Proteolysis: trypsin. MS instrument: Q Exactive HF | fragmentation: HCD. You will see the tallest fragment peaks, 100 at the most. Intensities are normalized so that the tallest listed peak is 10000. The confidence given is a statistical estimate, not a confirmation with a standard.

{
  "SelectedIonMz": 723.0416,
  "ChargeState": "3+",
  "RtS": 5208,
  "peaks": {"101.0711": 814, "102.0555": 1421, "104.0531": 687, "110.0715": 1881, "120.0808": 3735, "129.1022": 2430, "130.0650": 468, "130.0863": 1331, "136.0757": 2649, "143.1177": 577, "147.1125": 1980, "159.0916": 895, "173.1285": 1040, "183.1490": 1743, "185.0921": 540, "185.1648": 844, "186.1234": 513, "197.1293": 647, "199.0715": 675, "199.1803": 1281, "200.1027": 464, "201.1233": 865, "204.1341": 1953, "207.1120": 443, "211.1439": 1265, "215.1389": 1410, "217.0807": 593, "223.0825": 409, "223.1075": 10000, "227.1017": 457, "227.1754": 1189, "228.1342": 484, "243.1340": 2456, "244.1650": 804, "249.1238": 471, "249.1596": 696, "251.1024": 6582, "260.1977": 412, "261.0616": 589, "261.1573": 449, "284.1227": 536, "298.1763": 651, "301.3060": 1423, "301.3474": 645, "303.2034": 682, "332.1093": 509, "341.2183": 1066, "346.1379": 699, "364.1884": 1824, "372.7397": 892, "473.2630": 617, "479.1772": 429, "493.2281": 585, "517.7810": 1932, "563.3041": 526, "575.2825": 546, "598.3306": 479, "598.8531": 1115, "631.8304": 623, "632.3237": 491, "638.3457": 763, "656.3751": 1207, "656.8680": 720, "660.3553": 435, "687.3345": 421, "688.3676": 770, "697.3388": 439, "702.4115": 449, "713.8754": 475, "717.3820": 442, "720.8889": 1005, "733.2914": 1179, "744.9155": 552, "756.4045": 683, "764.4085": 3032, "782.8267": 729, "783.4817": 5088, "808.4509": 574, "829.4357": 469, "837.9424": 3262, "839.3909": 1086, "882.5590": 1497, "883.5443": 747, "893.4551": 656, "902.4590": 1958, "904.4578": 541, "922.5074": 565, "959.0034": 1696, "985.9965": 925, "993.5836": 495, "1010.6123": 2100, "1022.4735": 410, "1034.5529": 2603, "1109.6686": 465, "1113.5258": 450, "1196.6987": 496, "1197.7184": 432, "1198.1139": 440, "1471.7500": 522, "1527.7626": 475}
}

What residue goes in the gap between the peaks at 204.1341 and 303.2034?
The step is 99.0693; valine (V) has residue mass 99.0684 and matches it.

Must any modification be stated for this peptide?
No, none.

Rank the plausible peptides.
#1 SYLEFSEDSVQVPRNLVGK | 0.99

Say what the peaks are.
101.0711 immonium Q; 102.0555 immonium E; 120.0808 immonium F; 129.1022 y1-18; 130.0863 y1-17; 136.0757 immonium Y; 147.1125 y1; 186.1234 y2-18; 197.1293 int(VP); 199.0715 int(SE-18); 204.1341 y2; 215.1389 int(LE-28); 217.0807 int(SE); 223.1075 a2; 228.1342 int(VQ); 243.1340 int(LE); 251.1024 b2; 303.2034 y3; 332.1093 int(SED); 364.1884 b3; 479.1772 int(FSED); 493.2281 b4; 598.8531 y11(2+); 656.3751 y12(2+); 720.8889 y13(2+); 764.4085 y14(2+); 783.4817 y7; 829.4357 y15-17(2+); 837.9424 y15(2+); 882.5590 y8; 893.4551 y16-18(2+); 902.4590 y16(2+); 959.0034 y17(2+); 993.5836 y9-17; 1010.6123 y9; 1109.6686 y10; 1196.6987 y11